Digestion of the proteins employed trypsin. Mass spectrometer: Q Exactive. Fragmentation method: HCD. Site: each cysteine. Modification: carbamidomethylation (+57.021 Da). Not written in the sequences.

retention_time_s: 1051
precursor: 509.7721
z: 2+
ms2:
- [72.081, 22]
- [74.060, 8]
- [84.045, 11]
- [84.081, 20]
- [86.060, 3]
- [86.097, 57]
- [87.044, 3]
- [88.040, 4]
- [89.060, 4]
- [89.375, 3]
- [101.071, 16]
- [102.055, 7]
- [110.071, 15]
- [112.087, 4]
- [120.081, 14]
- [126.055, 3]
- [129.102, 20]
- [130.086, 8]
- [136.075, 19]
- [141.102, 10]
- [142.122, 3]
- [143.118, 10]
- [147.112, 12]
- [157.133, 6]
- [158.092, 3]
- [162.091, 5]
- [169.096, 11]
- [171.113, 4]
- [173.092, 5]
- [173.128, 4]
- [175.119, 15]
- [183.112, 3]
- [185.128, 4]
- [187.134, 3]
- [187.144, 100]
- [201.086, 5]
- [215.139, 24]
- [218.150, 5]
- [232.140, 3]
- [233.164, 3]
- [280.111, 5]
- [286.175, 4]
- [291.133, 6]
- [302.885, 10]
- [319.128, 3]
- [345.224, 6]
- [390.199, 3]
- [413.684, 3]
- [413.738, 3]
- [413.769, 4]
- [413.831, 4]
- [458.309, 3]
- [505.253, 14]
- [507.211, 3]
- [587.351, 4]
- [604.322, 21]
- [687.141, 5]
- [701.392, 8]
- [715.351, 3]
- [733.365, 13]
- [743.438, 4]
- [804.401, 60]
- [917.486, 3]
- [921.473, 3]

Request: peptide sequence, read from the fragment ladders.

The neutral mass is 1017.530 Da for the 2+ precursor at m/z 509.7721.

y series, read from the C-terminus, starting from water plus a proton (19.018):
y1 175.119: +156.101 = R
y2 232.140: +57.021 = G
y3 345.224: +113.084 = L/I
y4 505.253: +160.029 = C(+57.02)
y5 604.322: +99.069 = V
y6 733.365: +129.043 = E
y7 804.401: +71.036 = A
y8 917.486: +113.085 = L/I
Remaining mass between the last y ion and MH+: 101.05 = T

Here is the b series, read from the N-terminus and starting from a proton (1.007):
b2 215.139: +214.132 = maybe L/I + T; order not shown
b3 286.175: +71.036 = A

TLAEVCLGR is the matched peptide, and its calculated mass is 1017.528 Da. The masses do not tell L from I, so that choice is not read from the ladders.

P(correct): 99%
Peak labels:
m/z 72.081: immonium V
m/z 74.060: a1
m/z 84.045: immonium E-18
m/z 86.097: immonium L/I
m/z 102.055: immonium E
m/z 112.087: immonium R-17
m/z 143.118: int LG-28
m/z 157.133: int LA-28
m/z 158.092: y1-17
m/z 171.113: int LG
m/z 173.092: int AE-28
m/z 175.119: y1
m/z 185.128: int LA
m/z 187.144: a2
m/z 201.086: int AE
m/z 215.139: b2
m/z 232.140: y2
m/z 286.175: b3
m/z 345.224: y3
m/z 505.253: y4
m/z 604.322: y5
m/z 715.351: y6-18
m/z 733.365: y6
m/z 804.401: y7
m/z 917.486: y8